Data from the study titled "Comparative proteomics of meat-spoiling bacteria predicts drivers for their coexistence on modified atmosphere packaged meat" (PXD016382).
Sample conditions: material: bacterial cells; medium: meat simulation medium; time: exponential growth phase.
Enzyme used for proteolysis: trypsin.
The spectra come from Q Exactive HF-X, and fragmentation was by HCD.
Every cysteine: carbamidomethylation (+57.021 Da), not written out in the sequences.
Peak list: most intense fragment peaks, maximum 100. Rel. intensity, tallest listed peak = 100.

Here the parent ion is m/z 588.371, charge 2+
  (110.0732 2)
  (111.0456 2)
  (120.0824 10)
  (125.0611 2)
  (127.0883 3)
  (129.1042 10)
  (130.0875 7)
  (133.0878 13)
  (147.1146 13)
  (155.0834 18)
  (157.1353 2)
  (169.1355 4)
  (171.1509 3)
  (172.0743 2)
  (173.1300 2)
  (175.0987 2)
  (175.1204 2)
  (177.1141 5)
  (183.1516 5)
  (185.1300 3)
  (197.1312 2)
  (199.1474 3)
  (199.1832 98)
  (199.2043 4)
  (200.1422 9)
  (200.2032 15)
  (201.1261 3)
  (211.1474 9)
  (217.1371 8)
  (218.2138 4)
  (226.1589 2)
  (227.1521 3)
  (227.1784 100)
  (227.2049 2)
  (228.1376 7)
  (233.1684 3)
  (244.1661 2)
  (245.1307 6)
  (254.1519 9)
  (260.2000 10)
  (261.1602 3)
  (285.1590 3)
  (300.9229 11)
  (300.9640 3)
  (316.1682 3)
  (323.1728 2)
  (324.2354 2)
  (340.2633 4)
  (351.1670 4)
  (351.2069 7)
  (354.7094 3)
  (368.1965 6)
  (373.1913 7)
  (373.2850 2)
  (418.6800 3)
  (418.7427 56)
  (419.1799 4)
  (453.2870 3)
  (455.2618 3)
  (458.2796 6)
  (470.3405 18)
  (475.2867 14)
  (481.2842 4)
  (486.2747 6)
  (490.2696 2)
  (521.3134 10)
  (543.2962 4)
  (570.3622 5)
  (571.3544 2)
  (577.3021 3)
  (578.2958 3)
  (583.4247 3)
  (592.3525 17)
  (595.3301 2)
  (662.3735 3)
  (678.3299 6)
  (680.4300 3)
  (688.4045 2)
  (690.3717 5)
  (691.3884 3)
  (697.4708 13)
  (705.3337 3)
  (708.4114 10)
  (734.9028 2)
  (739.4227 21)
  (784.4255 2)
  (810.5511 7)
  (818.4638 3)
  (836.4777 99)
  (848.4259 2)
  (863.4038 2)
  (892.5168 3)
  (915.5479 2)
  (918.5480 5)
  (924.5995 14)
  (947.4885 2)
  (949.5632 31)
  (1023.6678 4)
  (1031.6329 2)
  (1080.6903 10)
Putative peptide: LILPFAGIGFK (confidence 99%)
PTMs: none; Matched intensity: 62%; Backbone bonds with an ion: 7 of 10; Measured neutral mass: 1174.727 Da; Peptide ends: one end was not made by the enzyme
Peaks accounted for: 147.1146 [y1] | 351.2069 [y3] | 521.3134 [y5] | 261.1602 [y5++] | 592.3525 [y6] | 739.4227 [y7] | 836.4777 [y8] | 418.7427 [y8++] | 949.5632 [y9] | 475.2867 [y9++] | 227.1784 [b2] | 340.2633 [b3] | 129.1042 [y1-H2O] | 130.0875 [y1-NH3] | 199.1832 [a2] | 183.1516 [internal LP-CO] | 211.1474 [internal LP] | 217.1371 [internal PF-CO] | 228.1376 [internal GIG] | 245.1307 [internal PF] | 316.1682 [internal PFA] | 373.1913 [internal PFAG] | 486.2747 [internal PFAGI] | 543.2962 [internal PFAGIG] | 120.0824 [imm(F)]